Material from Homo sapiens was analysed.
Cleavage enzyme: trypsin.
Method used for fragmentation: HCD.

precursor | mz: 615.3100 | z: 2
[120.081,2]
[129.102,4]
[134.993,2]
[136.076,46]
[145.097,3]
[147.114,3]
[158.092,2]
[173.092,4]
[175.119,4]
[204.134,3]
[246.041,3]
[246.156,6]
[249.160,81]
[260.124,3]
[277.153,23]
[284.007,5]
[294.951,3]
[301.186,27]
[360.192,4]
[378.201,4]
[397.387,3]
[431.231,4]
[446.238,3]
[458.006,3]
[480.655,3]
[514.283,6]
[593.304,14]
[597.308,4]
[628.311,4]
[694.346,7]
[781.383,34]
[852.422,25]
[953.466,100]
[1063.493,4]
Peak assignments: 120.081 (immonium F) | 136.076 (immonium Y) | 145.097 (TA-CO internal) | 158.092 (y1-NH3) | 173.092 (TA internal) | 175.119 (y1) | 246.156 (y2) | 249.160 (a2) | 260.124 (TAS internal) | 277.153 (b2) | 360.192 (b3-H2O) | 378.201 (b3) | 431.231 (b4-H2O) | 446.238 (y4) | 593.304 (y5) | 694.346 (y6) | 781.383 (y7) | 852.422 (y8) | 953.466 (y9)
Call: YITASTFAQ[Deamidated]AR (99%)
Mods: deamidation on Q9
Molecular formula: C55H84N14O18
Monoisotopic mass: 1228.6088 Da
Precursor mass error: -2.7 ppm
Matched intensity: 82%
Cleavages seen: 8 of 10
Source protein: Ribonucleases P/MRP protein subunit POP1 (POP1, Q99575)
Location: 101-111
Observed mass: 1228.605 Da
Order not fixed by the main ion series: Y1-I2, A8-Q9